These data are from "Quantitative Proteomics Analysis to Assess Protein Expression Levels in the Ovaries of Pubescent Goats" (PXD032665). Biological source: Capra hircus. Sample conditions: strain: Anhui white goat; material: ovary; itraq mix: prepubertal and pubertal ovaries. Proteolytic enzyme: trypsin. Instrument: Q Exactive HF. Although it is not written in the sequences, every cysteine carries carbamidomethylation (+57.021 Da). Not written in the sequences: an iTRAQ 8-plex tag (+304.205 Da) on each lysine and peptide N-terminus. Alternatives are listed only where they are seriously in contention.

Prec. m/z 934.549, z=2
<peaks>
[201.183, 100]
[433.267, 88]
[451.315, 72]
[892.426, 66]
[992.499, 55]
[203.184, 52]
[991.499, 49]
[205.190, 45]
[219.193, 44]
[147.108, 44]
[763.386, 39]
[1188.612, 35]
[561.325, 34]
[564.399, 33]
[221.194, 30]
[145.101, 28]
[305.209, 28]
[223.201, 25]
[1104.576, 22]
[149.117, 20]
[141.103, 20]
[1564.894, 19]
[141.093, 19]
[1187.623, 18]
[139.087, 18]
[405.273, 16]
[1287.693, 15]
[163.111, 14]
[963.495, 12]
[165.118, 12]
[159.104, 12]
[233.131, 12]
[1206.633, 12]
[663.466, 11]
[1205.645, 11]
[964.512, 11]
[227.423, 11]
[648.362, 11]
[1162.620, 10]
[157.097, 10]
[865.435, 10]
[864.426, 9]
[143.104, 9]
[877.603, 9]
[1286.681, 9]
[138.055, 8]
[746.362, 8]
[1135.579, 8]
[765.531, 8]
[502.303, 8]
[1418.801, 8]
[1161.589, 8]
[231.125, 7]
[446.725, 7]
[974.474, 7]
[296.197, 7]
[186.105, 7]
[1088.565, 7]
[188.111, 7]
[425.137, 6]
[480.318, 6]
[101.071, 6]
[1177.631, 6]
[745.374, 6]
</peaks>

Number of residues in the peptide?
The peptide has 11 residues.

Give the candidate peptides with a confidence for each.
QQSDEVLTVIK (secure, 99%)

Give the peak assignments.
y1 +K 451.315, y2 +I 564.399, y3 +V 663.466, y5 +LT 877.603, b1 +Q 433.267, b2 +Q 561.325, b3 +S 648.362, b4 +D 763.386, b5 +E 892.426, b6 +V 991.499, b7 +L 1104.576, b8 +T 1205.645, y6-NH3(2+) 480.318, y10-NH3 1418.801, b4-H2O 745.374, b4-NH3 746.362, b6-NH3 974.474, b8-H2O 1187.623, b8-NH3 1188.612, b9-H2O 1286.681, a1 405.273, a5 864.426, a6 963.495, a8 1177.631, Q immonium 101.071, tag ion 305.209, a5+i 865.435, b6+i 992.499

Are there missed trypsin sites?
No, none.

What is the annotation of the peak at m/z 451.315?
For m/z 451.315, the assignment is y1: the last residue (K), charge 1+.

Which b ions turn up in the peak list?
b1, b2, b3, b4, b5, b6, b7 and b8.